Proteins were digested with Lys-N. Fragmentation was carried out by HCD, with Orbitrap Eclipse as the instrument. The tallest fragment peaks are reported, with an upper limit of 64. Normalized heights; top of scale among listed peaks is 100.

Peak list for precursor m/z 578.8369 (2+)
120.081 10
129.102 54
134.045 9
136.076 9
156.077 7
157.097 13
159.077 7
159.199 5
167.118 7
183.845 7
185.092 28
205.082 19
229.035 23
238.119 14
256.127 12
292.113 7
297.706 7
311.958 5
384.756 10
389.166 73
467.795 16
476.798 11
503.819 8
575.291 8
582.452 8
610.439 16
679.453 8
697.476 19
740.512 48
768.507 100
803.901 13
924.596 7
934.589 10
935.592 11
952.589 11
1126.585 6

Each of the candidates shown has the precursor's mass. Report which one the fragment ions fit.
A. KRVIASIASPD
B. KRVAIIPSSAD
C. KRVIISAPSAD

Selected: C, KRVIISAPSAD.

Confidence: 99%
Assigned peaks: 134.045 = y1, 157.097 = int. PS-28, 159.077 = int. SA, 185.092 = int. PS, 205.082 = y2, 238.119 = int. SAP-18, 256.127 = int. SAP, 292.113 = y3, 384.756 = b7^2, 389.166 = y4, 467.795 = b9-18^2, 476.798 = b9^2, 610.439 = b5, 679.453 = b6-18, 697.476 = b6, 740.512 = a7, 768.507 = b7, 924.596 = a9, 934.589 = b9-18, 935.592 = b9-18 13C, 952.589 = b9